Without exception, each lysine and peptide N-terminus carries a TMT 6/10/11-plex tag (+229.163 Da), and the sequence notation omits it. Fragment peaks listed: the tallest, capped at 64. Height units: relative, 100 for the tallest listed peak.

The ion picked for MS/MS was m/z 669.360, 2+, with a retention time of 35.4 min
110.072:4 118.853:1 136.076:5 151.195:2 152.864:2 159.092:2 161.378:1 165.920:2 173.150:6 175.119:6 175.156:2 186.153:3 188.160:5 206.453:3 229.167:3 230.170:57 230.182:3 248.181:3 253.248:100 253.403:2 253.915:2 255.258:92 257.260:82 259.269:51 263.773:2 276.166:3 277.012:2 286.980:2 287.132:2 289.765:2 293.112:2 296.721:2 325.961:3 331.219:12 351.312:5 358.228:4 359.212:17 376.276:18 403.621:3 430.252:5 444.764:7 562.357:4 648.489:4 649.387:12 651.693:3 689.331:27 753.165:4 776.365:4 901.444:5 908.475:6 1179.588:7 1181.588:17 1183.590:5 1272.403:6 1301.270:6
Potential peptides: {"EAGSDSWK": "fairly confident, 95%"}
Monoisotopic mass: 1336.7029 Da
Share of listed intensity explained: 26%
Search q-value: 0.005
Observed mass: 1336.705 Da
Order not shown by the fragments: G3-D5
Peak labels: Imm-W at 159.092; whole tag at 230.170; a1+ at 331.219; b1+ at 359.212; y1+ at 376.276; b2+ at 430.252; y2+ at 562.357; y3+ at 649.387; b5+ at 689.331; b6+ at 776.365; y6+ at 908.475

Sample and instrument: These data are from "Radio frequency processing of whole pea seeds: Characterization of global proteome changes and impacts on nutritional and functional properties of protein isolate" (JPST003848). Species of origin: Lathyrus oleraceus subsp. oleraceus. Sample conditions: material: seed protein isolate. The peptides come from proteins digested with trypsin. What were the spectra measured on? Q Exactive.